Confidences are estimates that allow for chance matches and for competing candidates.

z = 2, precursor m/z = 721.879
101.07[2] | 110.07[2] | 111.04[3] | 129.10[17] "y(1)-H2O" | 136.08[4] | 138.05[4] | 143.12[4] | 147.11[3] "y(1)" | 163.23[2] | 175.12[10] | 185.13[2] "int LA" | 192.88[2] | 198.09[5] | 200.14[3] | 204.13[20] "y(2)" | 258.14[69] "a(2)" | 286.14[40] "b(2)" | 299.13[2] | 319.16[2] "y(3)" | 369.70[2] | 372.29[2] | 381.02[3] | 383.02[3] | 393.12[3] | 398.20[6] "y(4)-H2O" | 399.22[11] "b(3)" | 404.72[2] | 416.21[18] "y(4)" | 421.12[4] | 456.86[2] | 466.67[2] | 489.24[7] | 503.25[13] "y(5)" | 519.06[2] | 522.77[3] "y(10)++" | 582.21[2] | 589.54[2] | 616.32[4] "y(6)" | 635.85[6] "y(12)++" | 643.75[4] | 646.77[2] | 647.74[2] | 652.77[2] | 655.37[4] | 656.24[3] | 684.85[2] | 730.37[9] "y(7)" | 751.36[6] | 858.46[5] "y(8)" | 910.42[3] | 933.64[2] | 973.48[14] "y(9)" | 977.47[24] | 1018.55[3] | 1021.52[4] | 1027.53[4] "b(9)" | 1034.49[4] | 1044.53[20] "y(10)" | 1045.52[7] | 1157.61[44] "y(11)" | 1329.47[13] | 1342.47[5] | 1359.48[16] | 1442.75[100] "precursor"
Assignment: D(+57.02)ILADKNISPDGK
Confidence in the match: 0.60
Alternatives: (+57.02)-DILADKNISPDGK [0.30]
The fragments leave the site open.
From protein: Peptidase S9, prolyl oligopeptidase active site domain protein (Fjoh_0636, A5FM97); Residues: 81-93; Precursor neutral mass: 1441.743 Da

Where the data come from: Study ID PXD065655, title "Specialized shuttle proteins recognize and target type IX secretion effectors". Source organism: Flavobacterium johnsoniae. Experimental condition: strain: CJ1827 (streptomycin-resistant derivative of ATCC 17061); material: cell lysate; medium: Casitone Yeast Extract (CYE); extract: anti-GFP co-immunoprecipitation after DSSO cross-linking. Protein cleavage by trypsin. The peptides were measured on Q Exactive Plus. Processing: isotope clusters collapsed and converted to charge 1; other peaks left as measured.